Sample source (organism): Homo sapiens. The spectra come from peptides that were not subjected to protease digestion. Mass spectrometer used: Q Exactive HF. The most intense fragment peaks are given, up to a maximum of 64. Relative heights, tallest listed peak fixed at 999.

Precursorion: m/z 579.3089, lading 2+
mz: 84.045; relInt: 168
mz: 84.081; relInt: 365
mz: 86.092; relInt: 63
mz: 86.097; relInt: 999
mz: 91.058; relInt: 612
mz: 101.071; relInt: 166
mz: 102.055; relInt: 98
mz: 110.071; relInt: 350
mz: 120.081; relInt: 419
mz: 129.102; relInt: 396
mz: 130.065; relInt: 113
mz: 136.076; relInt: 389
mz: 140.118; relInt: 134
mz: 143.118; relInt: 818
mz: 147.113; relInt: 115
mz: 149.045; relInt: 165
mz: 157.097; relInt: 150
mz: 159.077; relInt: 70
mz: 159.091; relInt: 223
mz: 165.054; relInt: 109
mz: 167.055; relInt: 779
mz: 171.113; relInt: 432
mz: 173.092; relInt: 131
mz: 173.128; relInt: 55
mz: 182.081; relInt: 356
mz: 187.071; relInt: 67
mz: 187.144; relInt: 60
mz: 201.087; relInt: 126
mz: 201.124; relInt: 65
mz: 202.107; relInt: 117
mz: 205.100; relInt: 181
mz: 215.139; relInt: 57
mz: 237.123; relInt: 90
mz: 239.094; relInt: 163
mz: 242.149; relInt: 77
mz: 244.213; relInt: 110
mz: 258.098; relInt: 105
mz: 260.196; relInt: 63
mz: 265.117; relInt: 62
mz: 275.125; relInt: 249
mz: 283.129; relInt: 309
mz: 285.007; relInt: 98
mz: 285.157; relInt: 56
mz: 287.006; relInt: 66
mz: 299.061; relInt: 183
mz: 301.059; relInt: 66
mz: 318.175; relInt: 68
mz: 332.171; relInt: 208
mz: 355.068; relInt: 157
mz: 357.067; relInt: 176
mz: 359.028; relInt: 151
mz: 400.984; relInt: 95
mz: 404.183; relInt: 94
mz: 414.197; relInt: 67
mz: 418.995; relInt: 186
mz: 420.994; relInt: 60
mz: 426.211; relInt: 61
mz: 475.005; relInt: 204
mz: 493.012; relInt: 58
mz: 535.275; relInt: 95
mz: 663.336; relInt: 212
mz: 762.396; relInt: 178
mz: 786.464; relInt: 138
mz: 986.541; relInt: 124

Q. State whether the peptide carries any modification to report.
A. No.

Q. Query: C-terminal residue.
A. Tyrosine (Y).

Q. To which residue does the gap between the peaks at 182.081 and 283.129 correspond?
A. Gap of 101.048 observed, consistent with residue mass 101.048 for threonine (T).

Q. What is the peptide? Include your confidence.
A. HHFLQVLTY
Estimated confidence: 0.99

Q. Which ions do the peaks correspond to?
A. 182.081 is y1 +Y, 283.129 is y2 +T, 275.125 is b2 +HH, 535.275 is b4 +FL, 663.336 is b5 +Q, 332.171 is b5²⁺, 265.117 is y2-H2O, 404.183 is b3-H2O, 84.045 is immonium Q-NH3, 86.097 is immonium L/I, 101.071 is immonium Q, 110.071 is immonium H, 120.081 is immonium F, 136.076 is immonium Y

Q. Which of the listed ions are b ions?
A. b2, b4 and b5.

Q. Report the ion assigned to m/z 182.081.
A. That peak, m/z 182.081, is y1: the last residue (Y), charge 1+.